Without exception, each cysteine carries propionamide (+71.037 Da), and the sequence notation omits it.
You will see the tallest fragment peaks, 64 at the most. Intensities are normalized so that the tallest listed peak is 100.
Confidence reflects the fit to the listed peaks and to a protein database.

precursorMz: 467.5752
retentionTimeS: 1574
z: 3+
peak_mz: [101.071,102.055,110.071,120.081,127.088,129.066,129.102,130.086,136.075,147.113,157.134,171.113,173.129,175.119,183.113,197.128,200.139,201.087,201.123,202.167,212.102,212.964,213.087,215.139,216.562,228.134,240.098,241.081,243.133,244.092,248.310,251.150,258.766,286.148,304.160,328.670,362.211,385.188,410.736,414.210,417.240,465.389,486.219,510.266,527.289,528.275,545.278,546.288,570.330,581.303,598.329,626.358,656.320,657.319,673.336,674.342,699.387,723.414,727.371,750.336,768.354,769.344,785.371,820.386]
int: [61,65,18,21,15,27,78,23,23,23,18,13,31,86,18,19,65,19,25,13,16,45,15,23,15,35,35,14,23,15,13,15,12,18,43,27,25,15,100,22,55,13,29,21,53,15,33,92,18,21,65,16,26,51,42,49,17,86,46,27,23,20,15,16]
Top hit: QRELAEQELER
Estimated confidence: 99%
Modifications: none; Explained intensity: 39%; Bonds covered: 8 of 10; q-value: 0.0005; From protein: Plectin (PLEC, A0A3Q1MRS3); Protein's organism: Bos taurus; Neutral mass: 1399.704 Da; Residues the ladder does not order: Q1-E3
Assignments:
y4	546.288
y1	175.119
imm E	102.055
b5	598.329
a1	101.071
y3	417.240
b4	527.289
y5-NH3	657.319
y5	674.342
b6	727.371
y2	304.160
y5-H2O²⁺	328.670
b3	414.210
b4-NH3	510.266
b5-NH3	581.303
y2-H2O	286.148
y6-H2O	785.371
y4-H2O	528.275

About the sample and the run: The origin of the sample is Bos taurus. Recorded for this sample: strain: German Holstein; material: kidney cortex and medulla; medium: total mixed ration, 15% crude protein. Enzyme used for proteolysis: trypsin. For these measurements the instrument was Q Exactive HF.